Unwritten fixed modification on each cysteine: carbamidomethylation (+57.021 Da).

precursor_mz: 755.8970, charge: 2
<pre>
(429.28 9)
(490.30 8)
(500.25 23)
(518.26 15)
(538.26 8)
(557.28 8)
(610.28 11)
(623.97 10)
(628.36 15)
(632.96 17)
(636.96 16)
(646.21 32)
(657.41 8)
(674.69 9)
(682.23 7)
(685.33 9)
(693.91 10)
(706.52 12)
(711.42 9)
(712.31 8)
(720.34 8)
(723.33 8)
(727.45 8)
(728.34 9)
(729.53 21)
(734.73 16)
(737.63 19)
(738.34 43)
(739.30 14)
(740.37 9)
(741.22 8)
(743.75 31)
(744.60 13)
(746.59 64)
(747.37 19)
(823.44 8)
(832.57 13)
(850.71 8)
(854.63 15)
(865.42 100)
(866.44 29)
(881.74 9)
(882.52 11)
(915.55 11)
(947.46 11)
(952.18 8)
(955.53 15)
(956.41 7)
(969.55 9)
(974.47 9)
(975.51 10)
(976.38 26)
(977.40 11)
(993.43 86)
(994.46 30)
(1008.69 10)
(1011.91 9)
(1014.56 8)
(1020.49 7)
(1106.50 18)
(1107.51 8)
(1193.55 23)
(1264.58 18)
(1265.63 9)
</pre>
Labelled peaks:
538.26	y4
865.42	y7
993.43	y8
1106.50	y9
1193.55	y10
1264.58	y11
632.96	y11^2+
706.52	y12^2+
518.26	b5
646.21	b6
976.38	y8-17
500.25	b5-18
628.36	b6-18
955.53	b9-18
490.30	a5
746.59	prec-18^2+
866.44	y7 13C
977.40	y8-17 13C
994.46	y8 13C
1107.51	y9 13C
1265.63	y11 13C
Proposed peptide: VFASIQPTEYIDK
Probability: 0.90
Lower-ranked matches: n/a
Elemental formula: C70H107N15O22
Calculated mass: 1509.7715 Da
Explained intensity: 53%
Bonds covered: 7 of 12
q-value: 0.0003
Order not fixed by the main ion series: P7-E9, Y10-K13

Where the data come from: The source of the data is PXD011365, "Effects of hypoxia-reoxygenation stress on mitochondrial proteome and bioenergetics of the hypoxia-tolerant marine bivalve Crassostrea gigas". Material from Magallana gigas was analysed. Recorded for this sample: material: gill mitochondria; extract: phosphoprotein-enriched mitochondrial proteins. Digestion: trypsin. For these spectra the fragmentation method was CID. The fragment scans are low resolution (about ±0.5 m/z).